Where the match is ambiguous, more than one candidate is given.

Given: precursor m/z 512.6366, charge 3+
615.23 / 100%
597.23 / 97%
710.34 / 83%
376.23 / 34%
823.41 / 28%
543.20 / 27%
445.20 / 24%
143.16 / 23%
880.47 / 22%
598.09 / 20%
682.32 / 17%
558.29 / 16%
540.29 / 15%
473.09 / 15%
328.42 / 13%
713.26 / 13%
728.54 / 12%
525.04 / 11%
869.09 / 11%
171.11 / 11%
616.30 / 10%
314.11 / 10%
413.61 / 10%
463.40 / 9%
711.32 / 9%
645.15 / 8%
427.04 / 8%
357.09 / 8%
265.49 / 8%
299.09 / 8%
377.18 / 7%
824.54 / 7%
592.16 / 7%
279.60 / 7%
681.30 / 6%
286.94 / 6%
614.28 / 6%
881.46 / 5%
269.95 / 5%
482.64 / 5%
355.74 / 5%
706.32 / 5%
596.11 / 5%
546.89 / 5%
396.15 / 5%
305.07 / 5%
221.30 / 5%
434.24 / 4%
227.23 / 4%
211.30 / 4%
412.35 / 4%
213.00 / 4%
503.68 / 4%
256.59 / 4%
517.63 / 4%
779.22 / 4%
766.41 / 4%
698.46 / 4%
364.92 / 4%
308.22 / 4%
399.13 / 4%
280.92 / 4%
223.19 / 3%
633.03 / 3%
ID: [+229.1629]-GPGVGLLGIS[+79.9663]K[+229.1629]
Certainty: 99%
Molecular formula: C61[13C]8H121N14[15N]2O20P
Mass error: -0.7 ppm
Bonds covered: 7 of 10
Residues the ladder does not order: G1-V4
Fragment assignments:
| m/z | ion |
|---|---|
| 615.23 | y4-H3PO4 |
| 597.23 | b5 |
| 710.34 | b6 |
| 376.23 | y1 |
| 823.41 | b7 |
| 543.20 | y2 |
| 445.20 | y2-H3PO4 |
| 880.47 | b8 |
| 598.09 | b5 isotope |
| 558.29 | y3-H3PO4 |
| 540.29 | b4 |
| 713.26 | y4 |
| 616.30 | y4-H3PO4 isotope |
| 413.61 | y5²⁺ |
| 711.32 | b6 isotope |
| 357.09 | y4²⁺ |
| 299.09 | b5²⁺ |
| 377.18 | y1 isotope |
| 824.54 | b7 isotope |
| 279.60 | y3-H3PO4²⁺ |
| 881.46 | b8 isotope |
| 355.74 | b6²⁺ |
| 412.35 | b7²⁺ |
| 308.22 | y4-H3PO4²⁺ |
| 223.19 | y2-H3PO4²⁺ |

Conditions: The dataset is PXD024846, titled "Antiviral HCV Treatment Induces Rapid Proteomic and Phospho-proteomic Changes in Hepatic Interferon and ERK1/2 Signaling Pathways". Origin (species): Homo sapiens. Sample details: material: liver biopsy; clinical group: chronic hepatitis C virus infection; treatment: before and after direct-acting antiviral therapy mixed in TMT plex. The measurements were made on Orbitrap Fusion. Low-resolution MS/MS; allow 0.5 m/z on fragment masses.